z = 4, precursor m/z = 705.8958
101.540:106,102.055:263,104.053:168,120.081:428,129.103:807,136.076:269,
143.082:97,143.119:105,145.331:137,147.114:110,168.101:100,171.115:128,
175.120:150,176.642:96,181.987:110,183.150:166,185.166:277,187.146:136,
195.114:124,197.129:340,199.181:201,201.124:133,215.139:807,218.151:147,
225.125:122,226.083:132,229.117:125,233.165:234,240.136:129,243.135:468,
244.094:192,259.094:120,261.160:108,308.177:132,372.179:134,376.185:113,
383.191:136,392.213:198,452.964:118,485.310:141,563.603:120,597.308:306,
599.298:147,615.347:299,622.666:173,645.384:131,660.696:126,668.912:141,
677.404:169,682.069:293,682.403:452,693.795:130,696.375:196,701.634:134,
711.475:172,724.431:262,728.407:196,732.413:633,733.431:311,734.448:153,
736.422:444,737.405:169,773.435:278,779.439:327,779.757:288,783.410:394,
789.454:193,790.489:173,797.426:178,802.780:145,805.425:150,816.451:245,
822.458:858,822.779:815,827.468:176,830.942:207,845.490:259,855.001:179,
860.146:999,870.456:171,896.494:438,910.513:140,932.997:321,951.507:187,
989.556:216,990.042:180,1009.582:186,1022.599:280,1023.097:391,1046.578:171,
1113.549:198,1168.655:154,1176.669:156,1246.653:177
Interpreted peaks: 102.06 [a1], 120.08 [imm F], 136.08 [imm Y], 175.12 [y1], 215.14 [a2], 225.13 [b2-H2O], 243.14 [b2], 372.18 [internal IEE], 645.38 [y10^2], 677.40 [y5], 682.07 [y17^3], 682.40 [y17^3+i], 701.63 [p-NH3^4], 732.41 [y12^2], 736.42 [y18^3], 779.44 [y19^3], 790.49 [y6], 822.46 [y20^3], 845.49 [y14^2], 860.15 [y21^3], 951.51 [b16^2], 1022.60 [y17^2], 1023.10 [y17^2+i], 1113.55 [b9-H2O], 1168.66 [y19^2], 1176.67 [y9]
Call: EIIEEYPKELLSSLEKELFNLKR
Confidence in the match: very high
Modifications: none | Formula: C129H210N30O40 | Precursor error: +7.8 ppm | Explained intensity: 40% | Source protein: Uncharacterized protein (MMP1665, Q6LWP4) | Location: 487-509 | Observed mass: 2819.554 Da | Stretches of unproven order: E1-I2, P7-E9, E15-K16, F19-K22

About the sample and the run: Organisms in this study: Nitratidesulfovibrio vulgaris str. Hildenborough and Methanococcus maripaludis S2. Proteolysis: trypsin. Mass spectrometer Orbitrap Exploris 480, fragmentation HCD.